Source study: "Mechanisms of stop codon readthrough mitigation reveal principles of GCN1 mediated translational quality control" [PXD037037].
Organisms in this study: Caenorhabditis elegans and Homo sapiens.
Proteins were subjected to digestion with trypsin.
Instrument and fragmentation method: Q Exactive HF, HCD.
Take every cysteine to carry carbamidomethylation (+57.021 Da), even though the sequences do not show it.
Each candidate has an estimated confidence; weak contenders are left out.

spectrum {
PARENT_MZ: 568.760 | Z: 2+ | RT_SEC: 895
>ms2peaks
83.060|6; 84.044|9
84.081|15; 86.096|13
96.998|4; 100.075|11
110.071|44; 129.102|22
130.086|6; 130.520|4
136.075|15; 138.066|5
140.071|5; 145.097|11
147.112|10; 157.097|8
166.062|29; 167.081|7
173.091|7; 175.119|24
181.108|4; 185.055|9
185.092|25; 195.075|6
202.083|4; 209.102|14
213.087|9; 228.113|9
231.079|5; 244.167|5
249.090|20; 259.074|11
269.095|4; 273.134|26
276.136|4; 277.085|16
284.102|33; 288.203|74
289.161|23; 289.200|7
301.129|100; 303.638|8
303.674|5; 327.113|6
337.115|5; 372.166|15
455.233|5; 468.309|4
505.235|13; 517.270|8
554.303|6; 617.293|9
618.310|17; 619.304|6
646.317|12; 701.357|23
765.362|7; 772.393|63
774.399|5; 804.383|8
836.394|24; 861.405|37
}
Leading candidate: YHAM[Oxidation]ISENR 99%
Mods: oxidation on M4 | Calculated monoisotopic mass: 1135.5080 Da | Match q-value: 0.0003 | Species: Homo sapiens | Residues the ladder does not order: Y1-H2, M4-I5, S6-E7
Labelled peaks: 301.13: b2, 772.39: y7-CH4SO, 110.07: imm(H), 273.13: a2, 836.39: y7, 175.12: y1, 289.16: y2, 701.36: y6-CH4SO, 372.17: b3, 136.08: imm(Y), 86.10: imm(L/I), 505.24: y4, 84.04: imm(E-H2O), 765.36: y6
Probably mixed in: M[Oxidation]EGGTENDLR (2+), giving 277.09: b2, 288.20: y2, 517.27: y4, 646.32: y5, 804.38: y7, 861.41: y8